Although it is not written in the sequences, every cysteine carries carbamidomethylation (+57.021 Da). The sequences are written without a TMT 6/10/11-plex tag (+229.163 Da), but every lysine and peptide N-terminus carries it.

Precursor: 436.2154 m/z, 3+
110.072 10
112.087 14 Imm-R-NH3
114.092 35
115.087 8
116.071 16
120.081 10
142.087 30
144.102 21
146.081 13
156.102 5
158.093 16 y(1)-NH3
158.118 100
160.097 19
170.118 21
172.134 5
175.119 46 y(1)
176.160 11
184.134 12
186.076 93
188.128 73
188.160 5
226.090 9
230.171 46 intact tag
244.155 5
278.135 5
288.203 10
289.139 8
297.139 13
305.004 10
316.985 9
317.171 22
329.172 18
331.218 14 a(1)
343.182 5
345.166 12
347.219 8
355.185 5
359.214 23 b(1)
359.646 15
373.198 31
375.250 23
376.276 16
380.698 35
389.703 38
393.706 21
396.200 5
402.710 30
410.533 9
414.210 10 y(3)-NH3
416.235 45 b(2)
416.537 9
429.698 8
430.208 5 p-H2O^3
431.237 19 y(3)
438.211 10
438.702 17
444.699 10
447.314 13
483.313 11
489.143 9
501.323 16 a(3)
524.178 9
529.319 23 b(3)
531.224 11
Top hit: EGIPPDQQR, carrying a calcium ion in place of two protons (+37.947 Da) at an undetermined site
ID confidence: high, 90%
Neutral mass: 1305.624 Da

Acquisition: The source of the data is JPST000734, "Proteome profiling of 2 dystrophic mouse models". Sample source (organism): Mus musculus. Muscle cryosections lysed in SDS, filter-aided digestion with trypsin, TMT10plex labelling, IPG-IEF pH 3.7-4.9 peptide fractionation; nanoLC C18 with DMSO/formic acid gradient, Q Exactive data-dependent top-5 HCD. For digestion, trypsin was used. Instrument and fragmentation method: Q Exactive, HCD.